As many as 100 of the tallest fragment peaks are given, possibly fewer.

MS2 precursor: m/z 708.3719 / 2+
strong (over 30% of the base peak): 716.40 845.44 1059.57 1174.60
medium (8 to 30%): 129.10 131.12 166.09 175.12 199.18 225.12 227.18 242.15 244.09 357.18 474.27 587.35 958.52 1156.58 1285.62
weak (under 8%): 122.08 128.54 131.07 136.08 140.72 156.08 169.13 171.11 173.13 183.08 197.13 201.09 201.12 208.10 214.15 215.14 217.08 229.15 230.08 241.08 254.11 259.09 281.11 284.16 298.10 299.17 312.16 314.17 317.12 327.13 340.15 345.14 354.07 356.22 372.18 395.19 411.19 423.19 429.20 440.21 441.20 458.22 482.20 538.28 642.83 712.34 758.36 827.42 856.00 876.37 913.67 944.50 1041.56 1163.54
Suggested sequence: LQDTIEEIGLER
Assignment confidence: 0.99
Error: -0.8 ppm | Share of listed intensity explained: 70% | Backbone bonds with an ion: 8 of 11 | Neutral mass: 1414.729 Da | Specificity: one end was not made by the enzyme
Ions assigned: 171.11 (int IG), 175.12 (y1), 197.13 (int TI-H2O), 214.15 (a2), 215.14 (int TI), 217.08 (int DT), 225.12 (b2-NH3), 241.08 (int EE-H2O), 242.15 (b2), 244.09 (int QD), 259.09 (int EE), 327.13 (int QDT-H2O), 340.15 (b3-NH3), 345.14 (int QDT), 357.18 (b3), 372.18 (int IEE), 429.20 (int EEIG), 440.21 (b4-H2O), 441.20 (b4-NH3), 458.22 (b4), 474.27 (y4), 587.35 (y5), 642.83 (y11-H2O^2), 716.40 (y6), 827.42 (y7-H2O), 845.44 (y7), 958.52 (y8), 1041.56 (y9-H2O), 1059.57 (y9), 1156.58 (y10-H2O), 1174.60 (y10), 1285.62 (y11-NH3)

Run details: The sample is from Caenorhabditis elegans. Experimental condition: strain: syp-4::ha(ie29); gfp::cosa-1(meIs8); genotype: HA-tagged SYP-4, GFP-tagged COSA-1; material: meiotic nuclei from germline; time: young adult (48 hours after L1); medium: peptone-enriched nematode growth medium with E. coli OP50; treatment: bait: anti-HA antibody (SYP-4::HA); extract: anti-HA immunoprecipitation, in-gel digestion. Digestion was done with chymotrypsin.